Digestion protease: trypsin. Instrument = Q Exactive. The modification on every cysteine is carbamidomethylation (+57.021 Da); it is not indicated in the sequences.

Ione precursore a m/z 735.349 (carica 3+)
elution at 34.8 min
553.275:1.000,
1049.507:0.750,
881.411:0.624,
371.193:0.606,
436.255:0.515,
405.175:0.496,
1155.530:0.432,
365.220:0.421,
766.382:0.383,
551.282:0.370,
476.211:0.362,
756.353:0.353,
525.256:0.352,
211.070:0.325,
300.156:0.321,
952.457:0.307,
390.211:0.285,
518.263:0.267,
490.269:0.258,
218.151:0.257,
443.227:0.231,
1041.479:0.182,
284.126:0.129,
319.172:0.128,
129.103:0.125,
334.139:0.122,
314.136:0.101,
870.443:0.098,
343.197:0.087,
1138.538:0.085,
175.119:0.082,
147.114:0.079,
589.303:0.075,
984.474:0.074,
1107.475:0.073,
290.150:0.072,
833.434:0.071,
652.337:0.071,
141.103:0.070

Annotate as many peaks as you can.
mz,ion
175.119,y1 +R
319.172,y3 +SG
390.211,y4 +A
553.275,y5 +Y
652.337,y6 +V
766.382,y7 +N
881.411,y8 +D
952.457,y9 +A
1049.507,y10 +P
525.256,y10++
443.227,b4
756.353,b7 +PSE
984.474,b9 +ID
1041.479,b10 +G
1155.530,b11 +N
284.126,int(GEP)
314.136,int(EPS)

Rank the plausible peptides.
KQGEPSEIDGNPADNVYASGR, 0.99

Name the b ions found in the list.
b4, b7, b9, b10 and b11.

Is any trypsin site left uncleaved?
1 altogether: after K1.

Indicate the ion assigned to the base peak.
Identity of m/z 553.275: y5 - the last 5 residues (YASGR), charge 1+.

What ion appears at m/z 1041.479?
mz=1041.479; ion=b10; description=the first 10 residues (KQGEPSEIDG), charge 1+